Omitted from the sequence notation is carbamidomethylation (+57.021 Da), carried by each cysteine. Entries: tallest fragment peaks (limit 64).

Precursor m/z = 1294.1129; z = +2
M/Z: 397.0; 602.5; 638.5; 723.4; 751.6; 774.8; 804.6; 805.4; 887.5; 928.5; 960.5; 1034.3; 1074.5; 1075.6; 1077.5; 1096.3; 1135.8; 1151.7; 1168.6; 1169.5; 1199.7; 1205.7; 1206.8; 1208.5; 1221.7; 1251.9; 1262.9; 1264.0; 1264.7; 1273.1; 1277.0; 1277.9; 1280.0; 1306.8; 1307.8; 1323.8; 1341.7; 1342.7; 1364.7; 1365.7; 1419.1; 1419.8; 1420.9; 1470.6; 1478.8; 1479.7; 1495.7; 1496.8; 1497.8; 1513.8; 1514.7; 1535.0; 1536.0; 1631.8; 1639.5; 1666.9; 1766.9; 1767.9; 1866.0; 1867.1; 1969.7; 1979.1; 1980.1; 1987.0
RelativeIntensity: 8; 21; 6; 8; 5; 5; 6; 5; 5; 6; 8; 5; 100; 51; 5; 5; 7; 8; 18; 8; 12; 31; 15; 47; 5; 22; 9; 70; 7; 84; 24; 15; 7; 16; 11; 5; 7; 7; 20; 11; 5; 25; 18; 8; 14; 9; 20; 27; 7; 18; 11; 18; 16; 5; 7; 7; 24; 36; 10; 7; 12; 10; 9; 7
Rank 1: [Carbamyl]-EHSPDLVTMDITMPEMDGITALK [80%]
Precursor neutral mass: 2586.211 Da
Ion assignments:
y6: 602.5
y9-NH3: 960.5
y10: 1074.5
y10 M+1: 1075.6
y20++: 1096.3
b10: 1168.6
b10 M+1: 1169.5
y11: 1205.7
y11 M+1: 1206.8
y22++: 1208.5
y12: 1306.8
y12 M+1: 1307.8
b12-H2O: 1364.7
b12-H2O M+1: 1365.7
y13: 1419.8
y13 M+1: 1420.9
b13-H2O: 1495.7
b13: 1513.8
b13 M+1: 1514.7
y14: 1535.0
y14 M+1: 1536.0
y16: 1766.9
y17: 1866.0
y17 M+1: 1867.1
y18: 1979.1
y18 M+1: 1980.1

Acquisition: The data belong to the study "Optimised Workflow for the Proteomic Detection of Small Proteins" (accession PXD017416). Organism: Bacillus subtilis subsp. subtilis str. 168. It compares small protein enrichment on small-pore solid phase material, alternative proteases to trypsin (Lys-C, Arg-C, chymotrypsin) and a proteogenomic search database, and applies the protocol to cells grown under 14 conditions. Cleavage enzyme: trypsin. The method of fragmentation was CID. Fragments were measured at unit resolution, so match them within 0.5 m/z.